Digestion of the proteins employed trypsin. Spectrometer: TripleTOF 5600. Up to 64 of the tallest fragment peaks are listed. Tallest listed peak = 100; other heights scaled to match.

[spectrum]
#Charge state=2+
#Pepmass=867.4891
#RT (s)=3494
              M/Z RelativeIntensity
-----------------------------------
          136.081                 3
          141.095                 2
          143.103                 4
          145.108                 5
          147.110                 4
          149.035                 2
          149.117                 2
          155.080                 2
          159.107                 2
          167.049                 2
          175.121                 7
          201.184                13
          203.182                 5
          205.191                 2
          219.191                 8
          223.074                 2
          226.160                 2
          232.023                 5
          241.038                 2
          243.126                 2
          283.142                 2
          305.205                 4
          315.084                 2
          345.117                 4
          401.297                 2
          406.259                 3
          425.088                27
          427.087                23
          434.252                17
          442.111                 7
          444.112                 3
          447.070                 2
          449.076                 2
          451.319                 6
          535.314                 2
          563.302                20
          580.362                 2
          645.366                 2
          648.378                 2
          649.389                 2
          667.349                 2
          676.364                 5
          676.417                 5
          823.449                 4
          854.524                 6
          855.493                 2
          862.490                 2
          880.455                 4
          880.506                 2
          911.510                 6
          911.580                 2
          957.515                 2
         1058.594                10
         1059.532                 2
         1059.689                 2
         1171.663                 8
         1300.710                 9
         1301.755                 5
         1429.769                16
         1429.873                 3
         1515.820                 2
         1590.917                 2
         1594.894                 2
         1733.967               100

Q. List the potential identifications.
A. {"(itraq8)-EEIFGPVQEILR": "99%"}

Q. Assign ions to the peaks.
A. 175.121 (y1), 406.259 (a1), 434.252 (b1), 563.302 (b2), 648.378 (a3), 823.449 (b4), 854.524 (y7), 880.455 (b5), 1058.594 (y9), 1171.663 (y10), 1300.710 (y11), 1429.769 (b10-NH3), 1733.967 (prec)

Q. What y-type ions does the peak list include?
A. y1, y7, y9, y10 and y11.

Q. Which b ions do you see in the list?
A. b1, b2, b4 and b5.